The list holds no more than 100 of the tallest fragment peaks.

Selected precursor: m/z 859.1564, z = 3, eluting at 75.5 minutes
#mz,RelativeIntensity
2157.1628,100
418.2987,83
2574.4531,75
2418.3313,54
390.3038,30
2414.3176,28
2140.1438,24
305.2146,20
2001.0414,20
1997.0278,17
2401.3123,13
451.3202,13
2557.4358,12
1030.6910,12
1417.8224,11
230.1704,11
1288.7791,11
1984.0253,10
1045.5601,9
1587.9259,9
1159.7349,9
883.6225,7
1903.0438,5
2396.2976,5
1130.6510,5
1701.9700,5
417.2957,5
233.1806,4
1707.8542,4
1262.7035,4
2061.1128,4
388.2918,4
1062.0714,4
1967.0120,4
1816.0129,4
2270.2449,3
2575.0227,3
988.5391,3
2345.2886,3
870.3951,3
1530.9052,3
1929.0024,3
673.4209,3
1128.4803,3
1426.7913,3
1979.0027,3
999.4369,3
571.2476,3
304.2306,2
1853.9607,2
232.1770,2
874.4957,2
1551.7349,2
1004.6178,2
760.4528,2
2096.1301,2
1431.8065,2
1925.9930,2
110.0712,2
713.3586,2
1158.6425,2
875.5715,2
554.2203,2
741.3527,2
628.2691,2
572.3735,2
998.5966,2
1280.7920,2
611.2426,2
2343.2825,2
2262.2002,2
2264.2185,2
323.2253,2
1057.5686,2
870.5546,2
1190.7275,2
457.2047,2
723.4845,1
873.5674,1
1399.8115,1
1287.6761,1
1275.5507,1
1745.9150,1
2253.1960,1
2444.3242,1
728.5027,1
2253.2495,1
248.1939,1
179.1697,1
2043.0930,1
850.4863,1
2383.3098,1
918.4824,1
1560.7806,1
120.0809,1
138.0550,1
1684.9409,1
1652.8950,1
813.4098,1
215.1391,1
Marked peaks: 451.32 [y1], 883.62 [y2], 1030.69 [y3], 1159.73 [y4], 1288.78 [y5], 1417.82 [y6], 1530.91 [y7], 1587.93 [y8], 1701.97 [y9], 1816.01 [y10], 1903.04 [y11], 2061.11 [y13], 418.30 [b1], 572.37 [b3], 673.42 [b4], 760.45 [b5], 874.50 [b6], 988.54 [b7], 1045.56 [b8], 1158.64 [b9], 1287.68 [b10], 1399.81 [y6-H2O], 1684.94 [y9-NH3], 2043.09 [y13-H2O], 2140.14 [y14-H2O], 390.30 [a1], 1130.65 [a9], 457.20 [internal PGTSN], 571.25 [internal PGTSNN], 120.08 [immonium F], 305.21 [tag ion]
Peptide candidates:
- [+304.2071]-IPGTSNNGLEEEFK[+304.2071]K[+304.2071]	0.99
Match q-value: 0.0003; Observed mass: 2574.447 Da

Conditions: The sample material stems from Rattus norvegicus. The sample: material: hippocampus; time: young adult (8 weeks old at start); tmt mix: ethanol gavage and water gavage rats; fraction: 4. Protein cleavage by trypsin. The data come from Q Exactive HF.